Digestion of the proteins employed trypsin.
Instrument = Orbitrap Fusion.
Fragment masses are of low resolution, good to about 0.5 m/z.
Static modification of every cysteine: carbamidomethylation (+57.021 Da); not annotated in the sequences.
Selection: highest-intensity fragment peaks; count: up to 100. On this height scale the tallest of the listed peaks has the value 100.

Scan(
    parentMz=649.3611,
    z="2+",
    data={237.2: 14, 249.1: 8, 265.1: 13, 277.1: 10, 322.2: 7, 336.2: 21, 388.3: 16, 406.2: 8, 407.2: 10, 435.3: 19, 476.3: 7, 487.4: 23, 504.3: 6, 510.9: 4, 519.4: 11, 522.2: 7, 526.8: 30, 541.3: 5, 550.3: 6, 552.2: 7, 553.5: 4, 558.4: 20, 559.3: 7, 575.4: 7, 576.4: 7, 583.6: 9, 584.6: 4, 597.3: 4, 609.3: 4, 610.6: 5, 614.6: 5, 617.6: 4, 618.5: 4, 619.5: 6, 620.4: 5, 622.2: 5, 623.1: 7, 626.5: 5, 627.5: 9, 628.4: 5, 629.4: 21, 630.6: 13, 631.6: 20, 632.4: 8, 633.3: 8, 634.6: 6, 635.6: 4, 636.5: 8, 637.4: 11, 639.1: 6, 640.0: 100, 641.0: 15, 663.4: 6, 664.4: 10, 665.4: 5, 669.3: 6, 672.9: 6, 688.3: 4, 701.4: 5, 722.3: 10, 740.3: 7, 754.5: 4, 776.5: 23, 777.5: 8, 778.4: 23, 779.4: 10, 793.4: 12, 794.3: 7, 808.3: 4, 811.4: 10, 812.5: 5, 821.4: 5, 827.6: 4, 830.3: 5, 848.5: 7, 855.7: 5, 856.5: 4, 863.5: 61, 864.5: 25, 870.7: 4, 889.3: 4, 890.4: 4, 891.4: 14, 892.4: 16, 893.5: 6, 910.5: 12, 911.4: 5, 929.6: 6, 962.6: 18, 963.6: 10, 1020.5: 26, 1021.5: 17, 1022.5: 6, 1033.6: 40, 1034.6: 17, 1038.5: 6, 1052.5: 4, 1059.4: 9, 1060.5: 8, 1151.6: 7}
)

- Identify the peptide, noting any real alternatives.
  * TYAVSFAAVQLK (0.99)

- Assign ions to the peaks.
  parent-H2O++ at 640.0 | y8 at 863.5 | y10 at 1033.6 | b10-H2O at 1020.5 | y8 13C at 864.5 | y7 at 776.5 | y4 at 487.4 | y6 at 629.4 | b3 at 336.2 | y5 at 558.4 | b4 at 435.3 | y9 at 962.6 | y10 13C at 1034.6 | y3 at 388.3 | b9-H2O at 892.4 | a2 at 237.2 | b2 at 265.1 | b8-H2O at 793.4 | b9 at 910.5 | b8 at 811.4 | b7-H2O at 722.3 | a4 at 407.2 | y9 13C at 963.6 | y7 13C at 777.5 | b8-H2O 13C at 794.3 | b7 at 740.3 | b11 at 1151.6 | y5 13C at 559.3 | b5 at 522.2 | b5-H2O at 504.3 | b9-H2O 13C at 893.5 | b6 at 669.3 | b10 at 1038.5 | b9 13C at 911.4 | y5-NH3 at 541.3 | b8 13C at 812.5

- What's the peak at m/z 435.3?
  Ion b4 is the peak at m/z 435.3: the first 4 residues (TYAV), charge 1+.

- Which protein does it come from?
  Acyl-coenzyme A oxidase (KP509_11G062900, A0A8T2TVZ3), residues 391 to 402.

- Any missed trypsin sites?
  None.

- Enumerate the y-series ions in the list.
  y3, y4, y5, y6, y7, y8, y9 and y10.